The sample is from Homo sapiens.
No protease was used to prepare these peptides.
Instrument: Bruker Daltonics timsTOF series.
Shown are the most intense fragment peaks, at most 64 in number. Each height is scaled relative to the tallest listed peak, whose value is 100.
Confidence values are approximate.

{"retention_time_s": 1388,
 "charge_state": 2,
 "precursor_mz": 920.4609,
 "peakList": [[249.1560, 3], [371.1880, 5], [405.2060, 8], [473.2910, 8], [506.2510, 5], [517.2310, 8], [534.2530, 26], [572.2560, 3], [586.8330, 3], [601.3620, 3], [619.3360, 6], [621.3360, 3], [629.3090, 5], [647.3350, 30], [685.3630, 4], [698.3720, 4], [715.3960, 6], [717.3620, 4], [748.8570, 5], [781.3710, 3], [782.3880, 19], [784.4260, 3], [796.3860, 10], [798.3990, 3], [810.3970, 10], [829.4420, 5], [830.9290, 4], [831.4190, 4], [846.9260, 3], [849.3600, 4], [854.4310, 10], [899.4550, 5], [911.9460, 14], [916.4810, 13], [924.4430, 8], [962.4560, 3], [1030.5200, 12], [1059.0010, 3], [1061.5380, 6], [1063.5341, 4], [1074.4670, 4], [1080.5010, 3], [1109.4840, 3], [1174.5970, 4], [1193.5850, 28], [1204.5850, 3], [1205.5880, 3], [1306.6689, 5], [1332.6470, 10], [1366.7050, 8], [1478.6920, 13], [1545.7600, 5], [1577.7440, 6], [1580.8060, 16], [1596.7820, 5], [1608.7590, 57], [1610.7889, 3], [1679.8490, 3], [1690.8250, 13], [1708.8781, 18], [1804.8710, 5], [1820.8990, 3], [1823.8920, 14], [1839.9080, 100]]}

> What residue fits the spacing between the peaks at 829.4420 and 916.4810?
It works out to 87.0390, which fits serine (S) (residue mass 87.0320).

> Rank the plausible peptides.
- YLQEIYNSNNQKIVN, confident

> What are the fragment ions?
249.1560,a2
371.1880,int. LQE
405.2060,b3
506.2510,a4
517.2310,b4-NH3
534.2530,b4
601.3620,y5
619.3360,a5
647.3350,b5
698.3720,y6-NH3
715.3960,y6
782.3880,y13²⁺
796.3860,b13-NH3²⁺
810.3970,b6
829.4420,y7
854.4310,b14²⁺
899.4550,y8-NH3
911.9460,precursor-NH3²⁺
916.4810,y8
924.4430,b7
1030.5200,y9
1193.5850,y10
1306.6689,y11
1478.6920,b12-NH3
1545.7600,y13-H2O
1690.8250,b14-NH3
1839.9080,precursor

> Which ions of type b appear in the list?
b3, b4, b5, b6, b7 and b14.

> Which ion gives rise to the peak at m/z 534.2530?
For m/z 534.2530, the assignment is b4: the first 4 residues (YLQE), charge 1+.

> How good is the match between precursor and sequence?
theoretical_mz=920.4654; error=-4.9 ppm.